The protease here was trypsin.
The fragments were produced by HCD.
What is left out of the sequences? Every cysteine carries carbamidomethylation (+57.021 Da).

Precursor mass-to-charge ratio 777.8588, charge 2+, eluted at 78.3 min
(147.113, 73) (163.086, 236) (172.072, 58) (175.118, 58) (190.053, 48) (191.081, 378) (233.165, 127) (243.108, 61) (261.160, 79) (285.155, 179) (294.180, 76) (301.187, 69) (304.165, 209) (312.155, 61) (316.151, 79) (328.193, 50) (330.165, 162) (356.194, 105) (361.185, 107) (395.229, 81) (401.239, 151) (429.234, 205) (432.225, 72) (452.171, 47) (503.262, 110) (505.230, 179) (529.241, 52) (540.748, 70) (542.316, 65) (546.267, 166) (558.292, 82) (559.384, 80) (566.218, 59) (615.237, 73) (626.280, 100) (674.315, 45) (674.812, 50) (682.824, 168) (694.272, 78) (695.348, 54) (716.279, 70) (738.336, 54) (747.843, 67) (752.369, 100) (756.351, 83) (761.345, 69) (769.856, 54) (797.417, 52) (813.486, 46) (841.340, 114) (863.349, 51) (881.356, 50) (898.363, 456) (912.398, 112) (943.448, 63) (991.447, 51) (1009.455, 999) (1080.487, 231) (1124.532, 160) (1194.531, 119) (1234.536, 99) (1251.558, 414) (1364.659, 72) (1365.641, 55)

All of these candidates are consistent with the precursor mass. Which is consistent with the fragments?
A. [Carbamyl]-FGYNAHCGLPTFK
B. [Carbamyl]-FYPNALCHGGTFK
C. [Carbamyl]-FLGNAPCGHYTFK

[Carbamyl]-FLGNAPCGHYTFK, labeled C. Count the b and y ions that match: 6 for A, 6 for B and 19 for C.

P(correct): 99%
Ions assigned: y1 at 147.113, a1 at 163.086, int. GN at 172.072, b1 at 191.081, int. GNA at 243.108, int. LGN at 285.155, y2 at 294.180, b2 at 304.165, int. LGNA at 356.194, b3 at 361.185, y3 at 395.229, int. PCGH at 452.171, y8^2+ at 505.230, b5-17 at 529.241, y9^2+ at 540.748, b5 at 546.267, y4 at 558.292, int. PCGHY at 615.237, y11^2+ at 626.280, y12-17^2+ at 674.315, y12-17^2+ 13C at 674.812, y12^2+ at 682.824, y5 at 695.348, int. PCGHYT at 716.279, y6 at 752.369, y7 at 912.398, y8-18 at 991.447, y8 at 1009.455, y9 at 1080.487, y10 at 1194.531, y11-17 at 1234.536, y11 at 1251.558